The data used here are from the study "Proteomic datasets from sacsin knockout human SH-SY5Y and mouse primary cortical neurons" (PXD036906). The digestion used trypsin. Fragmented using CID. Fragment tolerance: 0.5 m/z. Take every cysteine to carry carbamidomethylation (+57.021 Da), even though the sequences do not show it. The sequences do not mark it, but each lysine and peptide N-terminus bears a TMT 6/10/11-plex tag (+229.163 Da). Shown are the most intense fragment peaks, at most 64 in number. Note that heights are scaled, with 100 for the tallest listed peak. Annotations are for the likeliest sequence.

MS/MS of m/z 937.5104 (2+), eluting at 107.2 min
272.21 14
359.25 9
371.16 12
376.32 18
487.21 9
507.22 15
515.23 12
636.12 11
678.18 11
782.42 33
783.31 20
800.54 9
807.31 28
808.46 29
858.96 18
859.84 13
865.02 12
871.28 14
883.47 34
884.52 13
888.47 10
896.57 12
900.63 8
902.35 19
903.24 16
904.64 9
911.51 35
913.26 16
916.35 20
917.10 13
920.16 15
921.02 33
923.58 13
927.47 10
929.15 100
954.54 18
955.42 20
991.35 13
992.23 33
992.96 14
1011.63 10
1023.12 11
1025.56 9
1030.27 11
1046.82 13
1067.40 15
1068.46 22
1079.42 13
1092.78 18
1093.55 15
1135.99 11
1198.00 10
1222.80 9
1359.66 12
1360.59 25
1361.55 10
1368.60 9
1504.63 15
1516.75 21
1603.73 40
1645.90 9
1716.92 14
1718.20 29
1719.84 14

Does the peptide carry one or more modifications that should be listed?
No, nothing to report.

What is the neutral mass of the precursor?
It is 1873.006 Da, since (m/z − 1.00728) × 2 gives that value.

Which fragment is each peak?
359.25 b(1), 376.32 y(1), 487.21 a(3), 507.22 y(2), 515.23 b(3), 678.18 b(4), 782.42 y(4), 783.31 y(4) isotope, 807.31 b(5), 883.47 y(5), 884.52 y(5) isotope, 902.35 b(6)-H2O, 954.54 y(6), 991.35 b(7), 1067.40 y(7), 1359.66 y(9)

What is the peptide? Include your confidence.
#1 EGVYELATFQMK, 0.99

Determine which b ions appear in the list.
b1, b3, b4, b5 and b7.

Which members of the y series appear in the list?
y1, y2, y4, y5, y6, y7 and y9.

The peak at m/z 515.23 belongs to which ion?
It is b(3) at m/z 515.23: the first 3 residues (EGV), charge 1+.